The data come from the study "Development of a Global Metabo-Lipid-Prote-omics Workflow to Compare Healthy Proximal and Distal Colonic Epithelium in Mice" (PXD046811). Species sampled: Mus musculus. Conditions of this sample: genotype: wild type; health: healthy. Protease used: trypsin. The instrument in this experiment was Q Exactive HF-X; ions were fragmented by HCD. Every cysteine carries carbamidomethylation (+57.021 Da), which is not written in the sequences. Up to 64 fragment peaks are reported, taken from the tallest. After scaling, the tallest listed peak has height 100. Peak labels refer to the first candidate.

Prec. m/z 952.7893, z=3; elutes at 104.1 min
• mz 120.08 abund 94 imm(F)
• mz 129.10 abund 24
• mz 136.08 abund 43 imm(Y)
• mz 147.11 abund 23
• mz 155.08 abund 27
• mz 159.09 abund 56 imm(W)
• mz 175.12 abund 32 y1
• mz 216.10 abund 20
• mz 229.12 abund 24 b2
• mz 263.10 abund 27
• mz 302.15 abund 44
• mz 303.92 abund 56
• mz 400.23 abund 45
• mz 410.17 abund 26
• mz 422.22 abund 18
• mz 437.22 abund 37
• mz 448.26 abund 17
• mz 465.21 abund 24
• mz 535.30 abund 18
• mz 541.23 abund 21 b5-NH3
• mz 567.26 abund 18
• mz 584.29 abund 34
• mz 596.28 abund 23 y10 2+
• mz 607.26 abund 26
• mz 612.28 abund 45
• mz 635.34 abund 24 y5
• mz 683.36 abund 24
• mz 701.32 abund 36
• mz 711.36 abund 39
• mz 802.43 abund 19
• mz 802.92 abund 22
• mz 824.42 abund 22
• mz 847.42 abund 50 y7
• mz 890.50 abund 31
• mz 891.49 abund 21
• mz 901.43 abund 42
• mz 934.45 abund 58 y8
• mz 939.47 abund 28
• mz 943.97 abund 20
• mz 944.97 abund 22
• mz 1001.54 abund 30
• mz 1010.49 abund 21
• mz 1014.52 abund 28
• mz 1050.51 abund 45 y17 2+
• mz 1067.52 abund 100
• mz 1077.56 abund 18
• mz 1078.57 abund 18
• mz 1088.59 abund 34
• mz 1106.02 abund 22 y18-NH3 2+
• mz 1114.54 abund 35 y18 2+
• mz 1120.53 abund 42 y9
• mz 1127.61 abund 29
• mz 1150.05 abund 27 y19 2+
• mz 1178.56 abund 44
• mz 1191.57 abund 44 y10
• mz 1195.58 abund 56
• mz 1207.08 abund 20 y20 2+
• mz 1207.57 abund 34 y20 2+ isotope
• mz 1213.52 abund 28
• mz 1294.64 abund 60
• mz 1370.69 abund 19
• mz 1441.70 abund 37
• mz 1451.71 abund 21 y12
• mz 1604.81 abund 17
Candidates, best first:
1. LDSQNAQGYEWIFIAWSPDHSHVR: 0.99
Mods: none | Molecular formula: C130H182N36O38 | Theoretical neutral mass: 2855.3416 Da | Bond coverage: 12 of 23 | Protein: Twinfilin-1 (Twf1, Q91YR1) | Observed mass: 2855.346 Da | Order not fixed by the main ion series: L1-D2, S3-Q4, G8-I12, F13-I14, P18-D19, H20-V23